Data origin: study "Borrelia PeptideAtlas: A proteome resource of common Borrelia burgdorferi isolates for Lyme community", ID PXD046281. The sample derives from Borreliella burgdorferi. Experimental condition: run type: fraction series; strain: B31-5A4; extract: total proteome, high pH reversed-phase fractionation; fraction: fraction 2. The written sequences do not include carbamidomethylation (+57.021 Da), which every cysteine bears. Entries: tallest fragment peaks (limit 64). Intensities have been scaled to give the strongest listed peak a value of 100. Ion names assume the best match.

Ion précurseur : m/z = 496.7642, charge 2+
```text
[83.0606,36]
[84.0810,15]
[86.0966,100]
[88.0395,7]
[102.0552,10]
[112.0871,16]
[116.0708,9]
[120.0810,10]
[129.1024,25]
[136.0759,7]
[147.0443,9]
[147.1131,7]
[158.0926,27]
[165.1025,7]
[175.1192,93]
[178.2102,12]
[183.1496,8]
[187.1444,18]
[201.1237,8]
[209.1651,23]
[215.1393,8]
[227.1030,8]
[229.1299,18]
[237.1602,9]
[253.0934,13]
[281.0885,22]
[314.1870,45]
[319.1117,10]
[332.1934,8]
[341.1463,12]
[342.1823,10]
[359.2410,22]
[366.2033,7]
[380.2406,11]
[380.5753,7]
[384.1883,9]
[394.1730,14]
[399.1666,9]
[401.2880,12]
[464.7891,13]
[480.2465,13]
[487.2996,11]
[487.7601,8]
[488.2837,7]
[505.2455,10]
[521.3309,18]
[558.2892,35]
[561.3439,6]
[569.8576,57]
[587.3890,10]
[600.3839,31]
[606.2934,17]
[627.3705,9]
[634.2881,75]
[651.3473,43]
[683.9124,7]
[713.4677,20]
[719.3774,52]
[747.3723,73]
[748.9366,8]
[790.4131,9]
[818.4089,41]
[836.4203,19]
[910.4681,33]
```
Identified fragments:
175.1192  y1+ +R
359.2410  y3+ +IA
487.2996  y5+ +GA
634.2881  b6+
747.3723  b7+ +I
818.4089  b8+ +A
158.0926  y1-NH3+
229.1299  y2-NH3+
341.1463  b3-H2O+
116.0708  a1+
606.2934  a6+
719.3774  a7+
790.4131  a8+
487.7601  precursor-H2O++
86.0966  imm. L/I
112.0871  imm. R-NH3
120.0810  imm. F
Peptide: [Acetyl]-TNTFGAIAR
Certainty: highly likely
Molecular formula: C43H69N13O14
Calculated mass: 991.5087 Da
Mass error: +5.2 ppm
Matched intensity: 45%
Bond coverage: 4 of 8
Observed mass: 991.514 Da
Residues the ladder does not order: T1-F4, G5-A6